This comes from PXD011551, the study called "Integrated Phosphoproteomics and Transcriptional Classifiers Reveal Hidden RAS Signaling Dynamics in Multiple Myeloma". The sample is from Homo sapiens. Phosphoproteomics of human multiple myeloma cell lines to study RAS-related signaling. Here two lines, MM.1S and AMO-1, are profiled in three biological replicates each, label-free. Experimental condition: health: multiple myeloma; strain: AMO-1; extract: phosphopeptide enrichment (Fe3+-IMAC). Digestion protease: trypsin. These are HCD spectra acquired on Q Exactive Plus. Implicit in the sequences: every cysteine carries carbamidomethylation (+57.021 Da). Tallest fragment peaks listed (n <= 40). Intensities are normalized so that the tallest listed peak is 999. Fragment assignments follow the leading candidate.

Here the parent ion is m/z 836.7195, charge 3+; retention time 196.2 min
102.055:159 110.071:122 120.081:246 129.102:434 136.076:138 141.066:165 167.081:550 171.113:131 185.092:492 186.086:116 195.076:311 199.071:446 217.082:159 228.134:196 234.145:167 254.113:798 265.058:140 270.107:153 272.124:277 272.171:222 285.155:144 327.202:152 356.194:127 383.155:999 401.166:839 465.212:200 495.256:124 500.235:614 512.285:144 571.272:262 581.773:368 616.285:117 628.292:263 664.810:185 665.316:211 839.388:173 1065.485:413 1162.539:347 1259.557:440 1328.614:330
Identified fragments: 234.145 [y2]; 465.212 [y4]; 839.388 [y8]; 1065.485 [y10]; 1162.539 [y11]; 581.773 [y11++]; 185.092 [b2]; 272.124 [b3]; 401.166 [b4]; 500.235 [b5]; 571.272 [b6]; 628.292 [b7]; 129.102 [y1-H2O]; 616.285 [y12-H3PO4++]; 664.810 [y13-H3PO4++]; 167.081 [b2-H2O]; 254.113 [b3-H2O]; 383.155 [b4-H2O]; 171.113 [int(VA)]; 186.086 [int(AN)]; 199.071 [int(SE-H2O)]; 217.082 [int(SE)]; 228.134 [int(VAG)]; 265.058 [int(PS(+79.97))]; 285.155 [int(VAN)]; 327.202 [int(VAGV)]; 356.194 [int(VANA)]; 102.055 [immonium E]; 665.316 [y13-H3PO4++ isotope]
Proposed sequence: (+42.01)-AASEVAGVVANAPS(+79.97)PPESSSLCASK
Conf.: 99%
Alternative assignments: none
Modified residues: acetylation on the N-terminus and phosphorylation on S14
Formula: C101H167N28O42PS
Error: +4.6 ppm
Share of listed intensity explained: 80%
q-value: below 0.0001
Source protein: RING finger protein 214 (RNF214, Q8ND24)
Neutral mass: 2507.137 Da